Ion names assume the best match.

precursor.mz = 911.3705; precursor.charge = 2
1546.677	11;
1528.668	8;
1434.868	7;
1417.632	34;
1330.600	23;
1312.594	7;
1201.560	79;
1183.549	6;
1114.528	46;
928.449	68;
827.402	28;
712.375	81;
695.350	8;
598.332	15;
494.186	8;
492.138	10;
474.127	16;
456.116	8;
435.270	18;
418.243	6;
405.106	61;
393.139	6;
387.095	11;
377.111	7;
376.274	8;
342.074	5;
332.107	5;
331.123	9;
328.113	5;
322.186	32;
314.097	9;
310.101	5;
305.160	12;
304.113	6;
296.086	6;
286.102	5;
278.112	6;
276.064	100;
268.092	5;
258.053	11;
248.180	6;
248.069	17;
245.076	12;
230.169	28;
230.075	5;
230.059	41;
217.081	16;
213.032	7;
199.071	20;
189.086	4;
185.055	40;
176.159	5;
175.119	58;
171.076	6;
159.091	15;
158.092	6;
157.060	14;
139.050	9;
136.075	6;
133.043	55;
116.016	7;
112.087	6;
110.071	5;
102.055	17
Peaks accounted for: 102.055 -> imm E | 112.087 -> imm R-NH3 | 133.043 -> a1 | 136.075 -> imm Y | 158.092 -> y1-NH3 | 159.091 -> imm W | 175.119 -> y1 | 189.086 -> int. ES-CO | 199.071 -> int. ES-H2O | 217.081 -> int. ES | 230.075 -> int. DN | 245.076 -> int. DE | 248.069 -> a2 | 258.053 -> b2-H2O | 276.064 -> b2 | 278.112 -> int. NY | 286.102 -> int. SES-H2O | 304.113 -> int. SES | 305.160 -> y2-NH3 | 314.097 -> int. DES-H2O | 322.186 -> y2 | 331.123 -> int. TDN | 332.107 -> int. DES | 377.111 -> a3 | 387.095 -> b3-H2O | 393.139 -> int. DNY | 405.106 -> b3 | 418.243 -> y3-NH3 | 435.270 -> y3 | 474.127 -> b4-H2O | 492.138 -> b4 | 494.186 -> int. TDNY | 598.332 -> y4 | 695.350 -> y5-NH3 | 712.375 -> y5 | 827.402 -> y6 | 928.449 -> y7 | 1114.528 -> y8 | 1183.549 -> y9-H2O | 1201.560 -> y9 | 1312.594 -> y10-H2O | 1330.600 -> y10 | 1417.632 -> y11 | 1528.668 -> y12-H2O | 1546.677 -> y12
Peptide call: C[Carbamidomethyl]DESESWTDNYIFR
Match probability: 99%
Monoisotopic mass: 1820.7312 Da
Share of listed intensity explained: 82%
Protein match: Uncharacterized protein (NEMVEDRAFT_v1g214879, A7SNB0)
Position in protein: 56-69
Protein's organism: Nematostella vectensis
Stretches of unproven order: C1-D2

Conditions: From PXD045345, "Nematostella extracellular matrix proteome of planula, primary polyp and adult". The sample was sourced from Nematostella vectensis. Experimental condition: material: decellularized mesoglea (extracellular matrix). Protease for the digest: trypsin. Analysis was carried out on Q Exactive.